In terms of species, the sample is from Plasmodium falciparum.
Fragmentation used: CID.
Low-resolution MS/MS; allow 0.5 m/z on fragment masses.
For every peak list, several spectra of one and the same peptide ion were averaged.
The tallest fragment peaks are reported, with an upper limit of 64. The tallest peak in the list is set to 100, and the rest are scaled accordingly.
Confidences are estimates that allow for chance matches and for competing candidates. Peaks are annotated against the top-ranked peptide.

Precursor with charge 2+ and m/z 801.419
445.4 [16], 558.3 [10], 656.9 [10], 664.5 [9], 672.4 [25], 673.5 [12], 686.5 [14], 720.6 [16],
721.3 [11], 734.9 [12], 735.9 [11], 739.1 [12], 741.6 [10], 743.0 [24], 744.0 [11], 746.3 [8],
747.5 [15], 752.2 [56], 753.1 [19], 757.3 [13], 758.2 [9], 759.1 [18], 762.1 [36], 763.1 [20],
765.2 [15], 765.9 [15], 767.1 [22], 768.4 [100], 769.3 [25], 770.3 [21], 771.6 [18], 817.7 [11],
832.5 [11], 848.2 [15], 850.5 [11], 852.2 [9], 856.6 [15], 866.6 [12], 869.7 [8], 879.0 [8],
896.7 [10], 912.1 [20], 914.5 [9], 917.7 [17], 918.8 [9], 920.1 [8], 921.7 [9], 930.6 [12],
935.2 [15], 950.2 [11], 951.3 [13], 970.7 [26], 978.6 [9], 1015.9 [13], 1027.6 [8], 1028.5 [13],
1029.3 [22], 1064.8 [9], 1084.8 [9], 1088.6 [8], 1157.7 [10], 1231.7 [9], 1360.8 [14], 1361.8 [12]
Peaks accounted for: 768.4 is y7-NH3, 970.7 is y9, 769.3 is y7-NH3 13C, 672.4 is y6, 445.4 is y4, 856.6 is y8, 1360.8 is y12, 1361.8 is y12 13C, 930.6 is b8, 673.5 is y6 13C, 1157.7 is b10, 558.3 is y5, 1231.7 is y11, 746.3 is b6
Proposed peptide: LQETC[Carbamidomethyl]NAINIALNK - 0.99
Formula: C67H116N20O23S
Theoretical neutral mass: 1600.8243 Da
Explained intensity: 29%
Backbone bonds with an ion: 7 of 13
Organism: Plasmodium falciparum